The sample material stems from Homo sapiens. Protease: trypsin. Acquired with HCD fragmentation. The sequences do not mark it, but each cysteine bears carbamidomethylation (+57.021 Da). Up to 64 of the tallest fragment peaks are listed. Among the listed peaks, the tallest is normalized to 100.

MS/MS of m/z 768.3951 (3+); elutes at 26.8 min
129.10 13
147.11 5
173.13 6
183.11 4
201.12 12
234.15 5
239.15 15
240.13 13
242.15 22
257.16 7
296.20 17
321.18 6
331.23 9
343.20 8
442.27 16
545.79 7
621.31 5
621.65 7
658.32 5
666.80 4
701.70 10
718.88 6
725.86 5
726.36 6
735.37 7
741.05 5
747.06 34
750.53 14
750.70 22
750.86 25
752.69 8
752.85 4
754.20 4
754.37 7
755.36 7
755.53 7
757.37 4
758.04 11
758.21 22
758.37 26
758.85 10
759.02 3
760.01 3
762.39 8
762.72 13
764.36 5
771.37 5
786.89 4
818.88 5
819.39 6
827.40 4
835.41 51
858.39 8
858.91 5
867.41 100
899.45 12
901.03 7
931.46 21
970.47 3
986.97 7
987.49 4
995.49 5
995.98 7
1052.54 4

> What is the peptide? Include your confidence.
VTLQKPGESSGEGLRPQM[+15.9949]ASSK (99%)

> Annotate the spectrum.
y1-H2O (129.10), y1 (147.11), a2 (173.13), b2-H2O (183.11), b2 (201.12), y2 (234.15), b3-H2O (296.20), y3 (321.18), TLQ internal (343.20), b4 (442.27), y10²⁺ (545.79), y20³⁺ (701.70), y14²⁺ (725.86), y14²⁺ isotope (726.36), y21³⁺ (735.37), parent-CH4SO³⁺ (747.06), parent-H2O³⁺ (762.39), parent-NH3³⁺ (762.72), y7 (764.36), y16-CH4SO²⁺ (786.89), y16²⁺ (818.88), y16²⁺ isotope (819.39), y17-CH4SO²⁺ (835.41), y17-NH3²⁺ (858.91), y17²⁺ (867.41), y18²⁺ (931.46), y19-NH3²⁺ (986.97), y19²⁺ (995.49), y19²⁺ isotope (995.98)